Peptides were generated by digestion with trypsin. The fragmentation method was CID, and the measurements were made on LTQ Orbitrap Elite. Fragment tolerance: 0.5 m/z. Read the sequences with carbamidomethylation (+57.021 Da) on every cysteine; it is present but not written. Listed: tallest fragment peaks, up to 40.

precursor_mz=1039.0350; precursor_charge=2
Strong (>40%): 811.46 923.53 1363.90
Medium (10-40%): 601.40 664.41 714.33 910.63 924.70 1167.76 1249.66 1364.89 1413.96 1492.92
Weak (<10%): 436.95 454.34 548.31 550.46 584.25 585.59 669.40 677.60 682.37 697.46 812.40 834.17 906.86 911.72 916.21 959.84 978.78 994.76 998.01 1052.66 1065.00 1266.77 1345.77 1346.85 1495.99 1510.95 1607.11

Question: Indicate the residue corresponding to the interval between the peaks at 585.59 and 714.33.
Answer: Here the gap is 128.74, a match for glutamate (E) with its residue mass of 129.04.

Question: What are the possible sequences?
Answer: LDIENEPVQEVFNYVLR (0.99)

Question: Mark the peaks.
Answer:
ion	m/z
y4	550.46
y5 +N	664.41
y9	1167.76
y11 +PV	1363.90
y12 +E	1492.92
y13 +N	1607.11
b5	585.59
b6 +E	714.33
b12	1413.96
y11-H2O	1345.77
y11-NH3	1346.85
y15-H2O++	916.21
b4-NH3	454.34
b6-NH3	697.46
b13-NH3	1510.95
b7 or y6	811.46
y7 or b8	910.63
b11-NH3 or y10-NH3	1249.66
b11 or y10	1266.77
y11 13C	1364.89

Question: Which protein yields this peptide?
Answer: Bifunctional pilus assembly protein PilQ/type II secretion pathway protein D (pilQ, A0A5M3T0T7, Limnospira platensis), residues 293 to 309.

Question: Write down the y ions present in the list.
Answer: y4, y5, y9, y11, y12 and y13.